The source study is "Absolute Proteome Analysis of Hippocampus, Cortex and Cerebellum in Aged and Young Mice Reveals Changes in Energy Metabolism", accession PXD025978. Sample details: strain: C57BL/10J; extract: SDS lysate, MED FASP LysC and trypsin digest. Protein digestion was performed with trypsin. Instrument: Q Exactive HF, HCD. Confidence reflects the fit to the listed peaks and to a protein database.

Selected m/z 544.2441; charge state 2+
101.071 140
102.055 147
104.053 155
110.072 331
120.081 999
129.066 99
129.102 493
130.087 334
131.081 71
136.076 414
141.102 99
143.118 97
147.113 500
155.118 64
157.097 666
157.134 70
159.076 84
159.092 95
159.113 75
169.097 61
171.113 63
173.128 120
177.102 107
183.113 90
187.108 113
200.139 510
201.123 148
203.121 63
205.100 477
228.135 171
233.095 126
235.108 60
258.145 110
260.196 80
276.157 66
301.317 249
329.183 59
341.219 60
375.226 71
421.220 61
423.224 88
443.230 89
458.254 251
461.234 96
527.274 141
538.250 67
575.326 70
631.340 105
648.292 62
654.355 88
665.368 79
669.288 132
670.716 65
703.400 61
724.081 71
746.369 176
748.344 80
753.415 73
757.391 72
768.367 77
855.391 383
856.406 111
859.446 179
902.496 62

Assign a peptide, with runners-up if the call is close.
TMSVMDFEK, 99%

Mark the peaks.
immonium E	102.055
immonium M	104.053
immonium F	120.081
y1-18	129.102
y1-17	130.087
y1	147.113
a2	205.100
b2	233.095
y2-18	258.145
y2	276.157
y3	423.224
y4	538.250
y5	669.288
y6	768.367
y7	855.391
Likely co-fragmented peptide: NLLDAVDQAK (2+, m/z 543.79): b2 228.135, b3 341.219, y4 461.234, y6 631.340, y7 746.369, y8 859.446